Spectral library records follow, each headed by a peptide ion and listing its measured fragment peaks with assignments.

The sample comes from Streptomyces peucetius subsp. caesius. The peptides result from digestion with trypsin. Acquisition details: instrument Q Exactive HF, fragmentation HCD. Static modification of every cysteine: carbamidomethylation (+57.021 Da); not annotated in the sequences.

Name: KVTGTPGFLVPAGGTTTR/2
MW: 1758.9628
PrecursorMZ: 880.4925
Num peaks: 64
129.10 28
133.06 2
141.51 4
141.63 3
155.08 2 int. PG
159.08 3 int. TG
167.12 3
175.12 8 y1
183.15 5
185.13 10
186.12 3
200.18 3 a2
210.16 3 b2-H2O
212.10 3
213.09 2
228.17 5 b2
242.08 3
244.09 3
260.13 4 int. TGT
283.21 2
301.22 3 a3
302.15 4 int. PGF
325.19 3 int. VPAG
329.22 5 b3
343.20 3
359.19 2 int. VTGT
368.23 3 b4-H2O
387.24 3
415.23 7 int. PGFL
441.28 5
451.27 3 b9^2
459.29 12 a5
469.28 14 b5-H2O
486.31 2
487.29 16 b5
514.30 6 int. PGFLV
541.35 6
592.31 3 y6
637.35 3 y13^2
701.35 3
743.37 4 y8-NH3
760.40 55 y8
852.44 13
858.99 2
859.46 16 y9
871.49 9 prec-H2O^2
901.50 3 b9
915.49 3
972.55 15 y10
982.58 3 b10-H2O
1000.58 6 b10
1119.61 7 y11
1128.57 3
1129.09 3
1129.64 17
1176.64 8 y12
1177.63 5
1273.69 100 y13
1374.73 3 y14
1431.76 10 y15
1532.82 13 y16
1533.80 9
1631.87 2 y17
1632.87 3 y17+i
Probability correct: 0.99